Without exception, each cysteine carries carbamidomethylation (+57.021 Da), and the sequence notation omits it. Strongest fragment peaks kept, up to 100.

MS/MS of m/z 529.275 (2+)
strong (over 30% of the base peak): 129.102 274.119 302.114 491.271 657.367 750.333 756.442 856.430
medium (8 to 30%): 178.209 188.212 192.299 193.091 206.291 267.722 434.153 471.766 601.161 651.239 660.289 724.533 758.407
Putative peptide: DWVKPQER [0.90]
Molecular formula: C47H72N14O14; Calculated mass: 1056.5352 Da; Protein's organism: Trichoplusia ni; Neutral mass: 1056.535 Da
Fragment ions: y5 (657.367), y6 +V (756.442), y7++ +W (471.766), b2 +DW (302.114), a2 (274.119)

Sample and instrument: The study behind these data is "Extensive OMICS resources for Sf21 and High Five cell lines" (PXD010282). Organisms in this study: Spodoptera frugiperda and Trichoplusia ni. Sample conditions: strain: High Five; material: cells; extract: tryptic peptides, high pH reversed-phase prefractionated; method: MaxQuant Andromeda peak list, HCD FTMS. Proteins were subjected to digestion with trypsin. The software merged each recognised isotope cluster into one peak at charge 1.